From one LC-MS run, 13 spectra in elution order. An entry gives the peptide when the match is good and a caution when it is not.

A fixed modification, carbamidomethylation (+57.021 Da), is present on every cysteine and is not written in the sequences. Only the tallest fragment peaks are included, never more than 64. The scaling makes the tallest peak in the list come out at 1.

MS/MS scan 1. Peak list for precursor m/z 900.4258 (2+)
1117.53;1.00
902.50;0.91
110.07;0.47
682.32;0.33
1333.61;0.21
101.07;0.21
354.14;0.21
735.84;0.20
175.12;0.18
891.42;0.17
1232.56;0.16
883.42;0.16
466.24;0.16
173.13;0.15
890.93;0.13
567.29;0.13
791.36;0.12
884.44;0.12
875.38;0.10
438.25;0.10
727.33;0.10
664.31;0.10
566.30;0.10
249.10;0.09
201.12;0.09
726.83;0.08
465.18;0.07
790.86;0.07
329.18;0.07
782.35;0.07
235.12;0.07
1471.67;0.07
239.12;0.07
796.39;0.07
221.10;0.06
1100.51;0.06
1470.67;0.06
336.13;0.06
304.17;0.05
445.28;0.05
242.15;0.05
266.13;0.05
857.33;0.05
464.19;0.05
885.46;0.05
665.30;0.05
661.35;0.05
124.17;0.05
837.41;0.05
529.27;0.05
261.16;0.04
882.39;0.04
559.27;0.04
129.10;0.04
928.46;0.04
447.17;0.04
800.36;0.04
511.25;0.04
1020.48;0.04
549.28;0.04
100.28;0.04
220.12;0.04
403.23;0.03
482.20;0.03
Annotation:
- 101.07: imm Q
- 110.07: imm H
- 173.13: a2
- 175.12: y1
- 201.12: b2
- 221.10: internal HT-H2O
- 235.12: internal PH
- 239.12: internal HT
- 242.15: internal LQ
- 266.13: internal QH
- 304.17: y2
- 329.18: b3
- 336.13: internal HTD-H2O
- 354.14: internal HTD
- 403.23: y3
- 438.25: a4
- 466.24: b4
- 482.20: internal QHTD
- 549.28: b5-H2O
- 559.27: y9(2+)
- 566.30: y4
- 567.29: b5
- 664.31: b6-H2O
- 665.30: b6-NH3
- 682.32: b6
- 726.83: y12-H2O(2+)
- 727.33: y12-NH3(2+)
- 735.84: y12(2+)
- 790.86: y13-H2O(2+)
- 791.36: y13-NH3(2+)
- 796.39: y6
- 883.42: y7
- 890.93: p-H2O(2+)
- 891.42: p-NH3(2+)
- 1020.48: y8
- 1100.51: y9-NH3
- 1117.53: y9
- 1232.56: y10
- 1333.61: y11
- 1470.67: y12
- 1471.67: y12 isotope
Proposed peptide: SLQHTDPHSTEYVER picked at isotope +1 - 99%
Chemical formula: C76H115N23O28
Matched intensity: 73%
Protein match: Eukaryotic translation initiation factor 3 subunit C (NIP1, Q5AML1)

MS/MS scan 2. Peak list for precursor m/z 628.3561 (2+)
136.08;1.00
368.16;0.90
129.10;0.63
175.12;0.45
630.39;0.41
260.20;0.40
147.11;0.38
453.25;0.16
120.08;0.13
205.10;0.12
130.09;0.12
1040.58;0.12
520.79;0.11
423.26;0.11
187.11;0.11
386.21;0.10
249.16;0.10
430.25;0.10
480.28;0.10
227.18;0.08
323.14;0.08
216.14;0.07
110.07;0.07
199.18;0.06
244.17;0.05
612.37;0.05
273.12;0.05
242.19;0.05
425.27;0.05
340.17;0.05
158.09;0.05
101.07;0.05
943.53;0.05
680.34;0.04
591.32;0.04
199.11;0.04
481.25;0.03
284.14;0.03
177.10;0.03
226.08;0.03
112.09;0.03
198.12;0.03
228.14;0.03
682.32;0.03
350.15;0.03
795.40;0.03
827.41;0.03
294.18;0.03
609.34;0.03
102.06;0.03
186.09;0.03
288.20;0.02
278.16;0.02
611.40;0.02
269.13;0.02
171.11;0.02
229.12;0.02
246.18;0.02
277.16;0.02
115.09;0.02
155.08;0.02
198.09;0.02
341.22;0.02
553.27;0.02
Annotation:
- 102.06: imm E
- 129.10: y1-H2O
- 130.09: y1-NH3
- 147.11: y1
- 198.12: b2-H2O
- 199.11: b2-NH3
- 216.14: b2
- 246.18: y2
- 520.79: y10(2+)
- 943.53: y9
- 1040.58: y10
Proposed peptide: SKPGNANVELVK - 60%

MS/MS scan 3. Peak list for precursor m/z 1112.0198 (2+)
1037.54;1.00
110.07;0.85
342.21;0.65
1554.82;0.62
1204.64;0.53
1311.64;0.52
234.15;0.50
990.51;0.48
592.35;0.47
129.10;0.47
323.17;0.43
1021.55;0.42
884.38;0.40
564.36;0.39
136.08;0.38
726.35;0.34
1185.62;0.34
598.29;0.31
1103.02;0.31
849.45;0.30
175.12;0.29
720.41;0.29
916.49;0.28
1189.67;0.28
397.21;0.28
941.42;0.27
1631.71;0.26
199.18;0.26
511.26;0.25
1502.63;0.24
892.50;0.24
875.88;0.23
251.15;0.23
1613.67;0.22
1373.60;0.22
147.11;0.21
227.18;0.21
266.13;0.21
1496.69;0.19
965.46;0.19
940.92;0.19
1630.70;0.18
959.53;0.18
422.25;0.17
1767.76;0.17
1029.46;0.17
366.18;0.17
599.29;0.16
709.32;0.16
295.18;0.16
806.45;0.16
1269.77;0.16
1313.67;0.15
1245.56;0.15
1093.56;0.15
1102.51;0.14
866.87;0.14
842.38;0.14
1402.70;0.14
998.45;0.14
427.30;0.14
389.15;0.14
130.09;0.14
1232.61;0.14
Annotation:
- 110.07: imm H
- 129.10: y1-H2O
- 130.09: y1-NH3
- 136.08: imm Y
- 147.11: y1
- 199.18: a2
- 227.18: b2
- 234.15: y2
- 251.15: internal IH
- 266.13: internal HQ
- 342.21: b3
- 366.18: internal DIH
- 397.21: y3
- 511.26: y4
- 564.36: a5
- 592.35: b5
- 598.29: y5
- 709.32: y6-NH3
- 720.41: b6
- 726.35: y6
- 849.45: b7
- 875.88: y15-NH3(2+)
- 884.38: y15(2+)
- 940.92: y16(2+)
- 941.42: y16(2+) isotope
- 998.45: y17(2+)
- 1029.46: y9
- 1102.51: p-H2O(2+)
- 1103.02: p-NH3(2+)
- 1373.60: y12
- 1496.69: b13
- 1502.63: y13
- 1613.67: y14-NH3
- 1630.70: y14
- 1631.71: y14 isotope
- 1767.76: y15
Proposed peptide: ILDIHQEETNSTDQSNYSK picked at isotope +1 - 99%
Chemical formula: C92H144N26O38
Matched intensity: 57%
Protein match: Uncharacterized protein (CAALFM_C205220CA, A0A1D8PHC5)

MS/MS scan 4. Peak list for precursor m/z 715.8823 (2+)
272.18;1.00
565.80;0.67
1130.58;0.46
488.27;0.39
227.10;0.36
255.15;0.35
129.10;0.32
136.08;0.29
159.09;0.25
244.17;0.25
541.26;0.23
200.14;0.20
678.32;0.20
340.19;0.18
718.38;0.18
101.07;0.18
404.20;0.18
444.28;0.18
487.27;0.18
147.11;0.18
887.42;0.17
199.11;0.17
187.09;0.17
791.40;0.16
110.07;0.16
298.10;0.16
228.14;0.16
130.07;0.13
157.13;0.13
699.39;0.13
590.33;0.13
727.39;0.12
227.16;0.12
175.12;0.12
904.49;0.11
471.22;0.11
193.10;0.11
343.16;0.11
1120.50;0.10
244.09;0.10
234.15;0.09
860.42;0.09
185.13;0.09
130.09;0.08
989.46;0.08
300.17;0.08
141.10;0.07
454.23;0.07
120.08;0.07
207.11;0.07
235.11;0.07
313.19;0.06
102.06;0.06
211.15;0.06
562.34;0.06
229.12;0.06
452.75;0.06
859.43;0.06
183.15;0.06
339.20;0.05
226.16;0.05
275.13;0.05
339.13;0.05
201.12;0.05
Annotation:
- 102.06: imm E
- 110.07: imm H
- 129.10: y1-H2O
- 130.09: y1-NH3
- 147.11: y1
- 159.09: imm W
- 226.16: y2-H2O
- 244.17: y2
- 272.18: a2
- 300.17: b2
- 340.19: internal IPE
- 404.20: y3
- 452.75: y7(2+)
- 541.26: y4
- 565.80: y9(2+)
- 590.33: internal PEILH
- 678.32: y5
- 727.39: internal PEILHH
- 791.40: y6
- 904.49: y7
- 1130.58: y9
Proposed peptide: WIPEILHHCPK picked at isotope +1 - 99%
Chemical formula: C67H100N18O15S
Matched intensity: 47%
Protein match: Rho family GTPase (RAC1, A0A1D8PDV5)

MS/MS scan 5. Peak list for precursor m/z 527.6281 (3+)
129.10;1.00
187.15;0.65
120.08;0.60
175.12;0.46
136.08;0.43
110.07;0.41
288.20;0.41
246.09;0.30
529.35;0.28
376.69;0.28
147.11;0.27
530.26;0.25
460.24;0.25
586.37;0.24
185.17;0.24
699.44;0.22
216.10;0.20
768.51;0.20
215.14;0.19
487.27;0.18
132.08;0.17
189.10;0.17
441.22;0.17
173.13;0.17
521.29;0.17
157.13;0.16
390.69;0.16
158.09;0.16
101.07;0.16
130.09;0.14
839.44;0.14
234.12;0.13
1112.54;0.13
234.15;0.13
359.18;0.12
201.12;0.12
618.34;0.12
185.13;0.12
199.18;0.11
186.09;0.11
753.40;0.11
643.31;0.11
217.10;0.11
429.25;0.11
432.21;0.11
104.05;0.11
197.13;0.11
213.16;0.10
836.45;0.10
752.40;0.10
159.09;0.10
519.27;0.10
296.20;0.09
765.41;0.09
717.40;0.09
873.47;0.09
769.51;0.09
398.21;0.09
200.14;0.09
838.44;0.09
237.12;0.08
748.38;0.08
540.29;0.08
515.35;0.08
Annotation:
- 110.07: imm H
- 158.09: y1-NH3
- 175.12: y1
- 215.14: a2
- 288.20: y2
- 390.69: b6(2+)
- 432.21: b7-H2O(2+)
- 521.29: p-H2O(3+)
- 586.37: y5
- 643.31: b5
Proposed peptide: IEREDHTLANLLR picked at isotope +1 - 99%
Chemical formula: C67H114N22O22
Matched intensity: 20%
Protein match: DNA-directed RNA polymerase II core subunit (RPB11, A0A1D8PCD0)

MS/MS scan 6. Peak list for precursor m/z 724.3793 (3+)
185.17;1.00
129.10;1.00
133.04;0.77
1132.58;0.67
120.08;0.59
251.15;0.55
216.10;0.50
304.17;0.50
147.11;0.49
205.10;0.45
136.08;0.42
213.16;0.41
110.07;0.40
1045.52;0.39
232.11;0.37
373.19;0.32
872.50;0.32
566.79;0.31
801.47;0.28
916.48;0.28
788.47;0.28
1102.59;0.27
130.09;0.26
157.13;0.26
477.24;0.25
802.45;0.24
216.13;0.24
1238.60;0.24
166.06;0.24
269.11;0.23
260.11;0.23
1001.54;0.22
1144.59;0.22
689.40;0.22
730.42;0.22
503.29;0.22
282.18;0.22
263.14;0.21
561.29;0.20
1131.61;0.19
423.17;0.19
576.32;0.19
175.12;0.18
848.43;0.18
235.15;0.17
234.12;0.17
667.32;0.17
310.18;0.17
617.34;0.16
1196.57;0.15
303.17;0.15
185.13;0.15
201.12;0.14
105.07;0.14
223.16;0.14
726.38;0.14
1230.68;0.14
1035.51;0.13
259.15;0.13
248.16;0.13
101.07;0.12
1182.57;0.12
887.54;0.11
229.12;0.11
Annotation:
- 129.10: y1-H2O
- 130.09: y1-NH3
- 133.04: imm C(cam)
- 136.08: imm Y
- 147.11: y1
- 185.17: a2
- 213.16: b2
- 303.17: internal SSK
- 310.18: y2
- 373.19: b3
- 423.17: internal CVY
- 566.79: y11(2+)
- 1035.51: y10
- 1132.58: y11
Proposed peptide: VLCVYVSSKPPSAANDAVYK picked at isotope +3 - 90%
Chemical formula: C97H154N24O30S
Matched intensity: 34%
Protein match: Squalene epoxidase ERG1 (ERG1, Q92206)

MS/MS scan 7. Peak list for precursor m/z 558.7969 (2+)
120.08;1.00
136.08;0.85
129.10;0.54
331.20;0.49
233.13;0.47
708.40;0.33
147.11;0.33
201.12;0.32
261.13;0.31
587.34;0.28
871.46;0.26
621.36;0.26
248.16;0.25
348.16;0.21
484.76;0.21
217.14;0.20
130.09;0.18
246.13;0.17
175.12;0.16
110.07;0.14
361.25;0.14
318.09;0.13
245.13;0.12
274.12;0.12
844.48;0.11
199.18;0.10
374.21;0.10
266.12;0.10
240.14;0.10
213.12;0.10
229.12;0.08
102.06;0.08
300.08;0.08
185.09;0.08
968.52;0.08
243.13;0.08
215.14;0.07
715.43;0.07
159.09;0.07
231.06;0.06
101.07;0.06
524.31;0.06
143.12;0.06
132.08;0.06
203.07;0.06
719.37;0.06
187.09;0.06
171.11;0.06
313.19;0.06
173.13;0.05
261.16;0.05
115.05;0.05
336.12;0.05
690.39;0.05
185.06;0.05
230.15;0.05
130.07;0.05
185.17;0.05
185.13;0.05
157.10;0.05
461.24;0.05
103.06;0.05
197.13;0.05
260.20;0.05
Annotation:
- 120.08: imm F
- 129.10: y1-H2O
- 130.09: y1-NH3
- 136.08: imm Y
- 147.11: y1
- 157.10: internal SP-CO
- 185.09: internal SP
- 197.13: internal LT-H2O
- 215.14: internal LT
- 217.14: a2
- 230.15: y2-H2O
- 233.13: internal PY-CO
- 245.13: b2
- 248.16: y2
- 261.13: internal PY
- 348.16: internal PYS
- 361.25: y3
- 374.21: internal PYL
- 461.24: internal SPYL
- 484.76: y8(2+)
- 524.31: y4
- 621.36: y5
- 690.39: y6-H2O
- 708.40: y6
- 871.46: y7
- 968.52: y8
Proposed peptide: FPYSPYLTK picked at isotope +1 - 99%
Chemical formula: C56H78N10O14
Matched intensity: 62%
Protein match: Dolichyl-diphosphooligosaccharide--protein glycosyltransferase subunit 1 (OST1, A0A1D8PK87)

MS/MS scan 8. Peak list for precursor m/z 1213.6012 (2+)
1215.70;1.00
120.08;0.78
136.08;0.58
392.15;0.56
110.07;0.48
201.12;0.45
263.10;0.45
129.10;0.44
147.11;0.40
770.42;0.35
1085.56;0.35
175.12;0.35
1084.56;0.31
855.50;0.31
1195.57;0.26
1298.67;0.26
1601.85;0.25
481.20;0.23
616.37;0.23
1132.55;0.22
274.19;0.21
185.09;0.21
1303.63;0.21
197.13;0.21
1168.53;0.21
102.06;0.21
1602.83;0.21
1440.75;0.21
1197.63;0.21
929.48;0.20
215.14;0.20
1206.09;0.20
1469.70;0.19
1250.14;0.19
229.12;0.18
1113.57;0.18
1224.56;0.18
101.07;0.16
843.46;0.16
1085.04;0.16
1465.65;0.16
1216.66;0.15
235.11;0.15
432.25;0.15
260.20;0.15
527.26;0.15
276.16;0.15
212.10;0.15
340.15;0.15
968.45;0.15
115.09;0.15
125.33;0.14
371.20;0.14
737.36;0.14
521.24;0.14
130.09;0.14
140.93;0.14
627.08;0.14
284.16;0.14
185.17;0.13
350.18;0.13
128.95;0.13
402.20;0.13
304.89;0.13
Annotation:
- 101.07: imm Q
- 102.06: imm E
- 120.08: imm F
- 129.10: y1-H2O
- 130.09: y1-NH3
- 147.11: y1
- 235.11: a2
- 260.20: y2
- 263.10: b2
- 371.20: internal QEL
- 392.15: b3
- 855.50: y7
- 1084.56: y9
- 1085.56: y9 isotope
- 1601.85: y14
Proposed peptide: FDEIN[Deamidated]GFTTTTIDNPQQELIK picked at isotope +1 - 65%; else FDEINGFTTTTIDN[Deamidated]PQQELIK picked at isotope +1 - 15%
Protein match: Cyclin-D1-binding protein 1-like N-terminal domain-containing protein (CAALFM_CR09660WA, A0A1D8PU13)

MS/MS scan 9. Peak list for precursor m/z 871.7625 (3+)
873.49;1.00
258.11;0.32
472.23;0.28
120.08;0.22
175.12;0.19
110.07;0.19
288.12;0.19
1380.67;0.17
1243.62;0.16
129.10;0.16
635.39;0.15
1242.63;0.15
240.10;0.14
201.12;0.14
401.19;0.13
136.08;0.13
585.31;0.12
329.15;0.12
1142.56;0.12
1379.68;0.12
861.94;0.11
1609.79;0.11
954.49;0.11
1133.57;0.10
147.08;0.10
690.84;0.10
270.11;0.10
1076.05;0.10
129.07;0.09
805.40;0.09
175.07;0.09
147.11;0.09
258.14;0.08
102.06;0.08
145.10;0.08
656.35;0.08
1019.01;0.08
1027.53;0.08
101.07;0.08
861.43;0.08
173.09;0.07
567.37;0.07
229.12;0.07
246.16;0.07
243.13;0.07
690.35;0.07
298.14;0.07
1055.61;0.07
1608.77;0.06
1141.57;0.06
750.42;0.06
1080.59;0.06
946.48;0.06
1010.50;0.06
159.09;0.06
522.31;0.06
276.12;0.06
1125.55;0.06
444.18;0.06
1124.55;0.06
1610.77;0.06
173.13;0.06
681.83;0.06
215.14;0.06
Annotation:
- 101.07: imm Q
- 102.06: imm E
- 110.07: imm H
- 136.08: imm Y
- 147.08: a2
- 175.07: b2
- 175.12: y1
- 246.16: y2
- 258.11: b3-H2O
- 276.12: b3
- 329.15: b4-H2O
- 444.18: b5-H2O
- 522.31: y4
- 635.39: y5
- 681.83: y11-NH3(2+)
- 690.35: y11(2+)
- 690.84: y11(2+) isotope
- 750.42: y6
- 861.43: y14(2+)
- 861.94: y14(2+) isotope
- 954.49: y16(2+)
- 1010.50: y8-NH3
- 1019.01: y17(2+)
- 1027.53: y8
- 1124.55: y9-NH3
- 1125.55: y9-NH3 isotope
- 1141.57: y9
- 1242.63: y10
- 1243.62: y10 isotope
- 1379.68: y11
- 1608.77: y13
- 1609.79: y13 isotope
Proposed peptide: SSTADLESVITQHTNNYDLYIAR picked at isotope +2 - 95%
Chemical formula: C112H175N31O41
Matched intensity: 44%
Protein match: Dip5p (DIP5, A0A1D8PCR4)

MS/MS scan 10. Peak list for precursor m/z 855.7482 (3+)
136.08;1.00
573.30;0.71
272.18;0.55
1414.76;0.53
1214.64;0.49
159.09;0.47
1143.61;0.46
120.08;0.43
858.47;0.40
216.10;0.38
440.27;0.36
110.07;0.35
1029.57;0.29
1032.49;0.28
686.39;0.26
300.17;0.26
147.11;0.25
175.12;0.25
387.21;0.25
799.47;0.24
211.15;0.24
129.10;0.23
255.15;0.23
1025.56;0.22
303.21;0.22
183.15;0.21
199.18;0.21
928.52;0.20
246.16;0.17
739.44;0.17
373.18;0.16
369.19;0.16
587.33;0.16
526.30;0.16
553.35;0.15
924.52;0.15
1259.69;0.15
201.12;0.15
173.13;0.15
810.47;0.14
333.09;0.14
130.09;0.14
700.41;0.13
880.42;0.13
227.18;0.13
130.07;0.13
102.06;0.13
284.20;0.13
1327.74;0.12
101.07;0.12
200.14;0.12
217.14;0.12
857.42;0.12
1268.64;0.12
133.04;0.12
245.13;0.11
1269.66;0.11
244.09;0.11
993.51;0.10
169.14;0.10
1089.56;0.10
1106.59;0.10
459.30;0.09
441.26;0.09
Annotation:
- 101.07: imm Q
- 102.06: imm E
- 110.07: imm H
- 120.08: imm F
- 129.10: y1-H2O
- 130.09: y1-NH3
- 133.04: imm C(cam)
- 136.08: imm Y
- 147.11: y1
- 159.09: imm W
- 183.15: a2
- 211.15: b2
- 303.21: y3
- 333.09: internal CGD
- 440.27: y4
- 553.35: y5
- 587.33: b5
- 700.41: b6
- 739.44: y6
- 810.47: y7
- 924.52: y8
- 1025.56: y9
- 1032.49: b9
- 1268.64: y11
Proposed peptide: LPFQTLCGDYTNETNAWIHGVK picked at isotope +1 - 90%; else LPFQTLCGDYTN[Deamidated]ETNAWIHGVK - 5%
Chemical formula: C115H170N30O35S
Matched intensity: 40%
Protein match: Actin-related protein 2/3 complex subunit (ARC40, A0A1D8PT60)

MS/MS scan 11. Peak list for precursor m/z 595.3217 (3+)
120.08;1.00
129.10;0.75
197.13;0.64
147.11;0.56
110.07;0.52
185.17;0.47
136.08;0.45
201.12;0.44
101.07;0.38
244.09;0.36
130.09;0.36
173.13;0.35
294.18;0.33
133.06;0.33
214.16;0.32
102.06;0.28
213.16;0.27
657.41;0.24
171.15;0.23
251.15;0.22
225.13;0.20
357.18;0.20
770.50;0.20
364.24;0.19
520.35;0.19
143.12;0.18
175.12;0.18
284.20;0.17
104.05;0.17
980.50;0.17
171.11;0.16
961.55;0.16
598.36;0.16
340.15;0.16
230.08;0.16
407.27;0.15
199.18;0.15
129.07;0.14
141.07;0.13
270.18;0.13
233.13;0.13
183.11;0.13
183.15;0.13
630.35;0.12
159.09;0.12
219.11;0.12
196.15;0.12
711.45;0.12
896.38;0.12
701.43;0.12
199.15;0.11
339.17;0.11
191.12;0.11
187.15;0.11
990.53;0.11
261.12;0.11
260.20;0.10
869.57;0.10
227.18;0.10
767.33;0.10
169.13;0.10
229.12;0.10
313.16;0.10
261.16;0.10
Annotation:
- 101.07: a1
- 102.06: imm E
- 110.07: imm H
- 120.08: imm F
- 129.10: y1-H2O
- 130.09: y1-NH3
- 147.11: y1
- 214.16: a2
- 225.13: b2-NH3
- 294.18: y2
- 339.17: b3-H2O
- 340.15: b3-NH3
- 357.18: b3
- 364.24: internal LHL
- 407.27: y3
- 520.35: y4
- 657.41: y5
- 767.33: b7-H2O
- 770.50: y6
- 869.57: y7
- 896.38: b8-H2O
Proposed peptide: QLDQANDEVLHLLFK picked at isotope +1 - 99%
Chemical formula: C80H127N21O25
Matched intensity: 44%
Protein match: Sugar phosphate phosphatase (HRT2, A0A1D8PLC6)

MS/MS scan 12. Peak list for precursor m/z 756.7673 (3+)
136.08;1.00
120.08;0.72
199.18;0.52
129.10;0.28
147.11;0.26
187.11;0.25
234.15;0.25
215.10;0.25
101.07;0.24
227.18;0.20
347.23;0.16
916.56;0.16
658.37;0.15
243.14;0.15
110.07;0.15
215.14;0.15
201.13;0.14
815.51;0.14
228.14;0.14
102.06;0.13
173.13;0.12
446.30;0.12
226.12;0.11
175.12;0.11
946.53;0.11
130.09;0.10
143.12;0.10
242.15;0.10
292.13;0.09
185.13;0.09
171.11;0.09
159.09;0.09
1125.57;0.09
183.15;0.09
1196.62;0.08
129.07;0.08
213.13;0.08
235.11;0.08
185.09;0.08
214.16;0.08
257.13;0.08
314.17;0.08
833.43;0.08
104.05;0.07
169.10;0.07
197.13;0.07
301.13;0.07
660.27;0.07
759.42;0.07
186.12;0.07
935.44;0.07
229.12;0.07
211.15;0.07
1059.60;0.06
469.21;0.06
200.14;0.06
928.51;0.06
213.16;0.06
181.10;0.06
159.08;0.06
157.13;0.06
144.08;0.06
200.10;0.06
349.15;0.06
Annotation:
- 101.07: imm Q
- 102.06: imm E
- 120.08: imm F
- 129.07: internal GA
- 129.10: y1-H2O
- 130.09: y1-NH3
- 136.08: imm Y
- 147.11: y1
- 159.08: internal TG
- 173.13: internal SI-CO
- 199.18: a2
- 200.10: internal AQ
- 201.13: internal SI
- 213.16: internal IV
- 214.16: internal QI-CO
- 215.14: y4-NH3(2+)
- 227.18: b2
- 234.15: y2
- 242.15: internal QI
- 243.14: internal LE
- 257.13: internal GAQ
- 292.13: internal YQ
- 347.23: y3
- 446.30: y4
- 815.51: y8
- 916.56: y9
- 946.53: b8
Proposed peptide: IIFDKLESIYQTGAQIVLSK picked at isotope +2 - 90%
Chemical formula: C105H172N24O31
Matched intensity: 62%
Protein match: T-complex protein 1 subunit eta (CCT7, Q59YH4)

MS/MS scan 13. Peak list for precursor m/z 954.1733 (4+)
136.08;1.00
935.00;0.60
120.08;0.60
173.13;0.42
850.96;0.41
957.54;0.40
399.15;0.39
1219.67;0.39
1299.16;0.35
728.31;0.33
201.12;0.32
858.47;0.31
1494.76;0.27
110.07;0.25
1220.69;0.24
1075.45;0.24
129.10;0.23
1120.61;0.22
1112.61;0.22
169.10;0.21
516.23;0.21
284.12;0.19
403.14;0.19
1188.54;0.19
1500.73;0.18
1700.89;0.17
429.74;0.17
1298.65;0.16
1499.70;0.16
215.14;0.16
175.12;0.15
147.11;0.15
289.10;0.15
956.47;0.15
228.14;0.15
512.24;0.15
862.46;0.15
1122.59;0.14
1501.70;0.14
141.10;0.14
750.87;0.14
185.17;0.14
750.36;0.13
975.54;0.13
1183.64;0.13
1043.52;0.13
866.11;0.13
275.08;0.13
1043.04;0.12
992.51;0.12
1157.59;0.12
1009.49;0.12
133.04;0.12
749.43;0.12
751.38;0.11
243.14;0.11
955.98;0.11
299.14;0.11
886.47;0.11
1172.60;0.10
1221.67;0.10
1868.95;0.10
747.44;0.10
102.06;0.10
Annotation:
- 102.06: imm E
- 110.07: imm H
- 120.08: imm F
- 129.10: y1-H2O
- 133.04: imm C(cam)
- 136.08: imm Y
- 147.11: y1
- 173.13: a2
- 201.12: b2
- 516.23: b5
- 750.36: y14(2+)
- 750.87: y14(2+) isotope
- 1075.45: y10
- 1188.54: y11
- 1499.70: y14
Proposed peptide: SLEEGYMYEALNNFVNCYDPTLLSGENHSEGMK picked at isotope +2 - 25%; else SLEEGYMYEALN[Deamidated]NFVNCYDPTLLSGENHSEGMK picked at isotope +1 - 10%; else SLEEGYMYEALNN[Deamidated]FVNCYDPTLLSGENHSEGMK picked at isotope +1 - 10%; else SLEEGYMYEALNNFVN[Deamidated]CYDPTLLSGENHSEGMK picked at isotope +1 - 10%

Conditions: The sample material stems from Candida albicans. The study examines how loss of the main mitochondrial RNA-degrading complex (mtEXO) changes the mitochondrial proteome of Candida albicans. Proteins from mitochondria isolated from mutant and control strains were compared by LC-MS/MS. Sample details: material: isolated mitochondria; extract: FASP trypsin digest. The protein sample was treated with trypsin for digestion. Precursors were fragmented using HCD; instrument: LTQ Orbitrap Elite.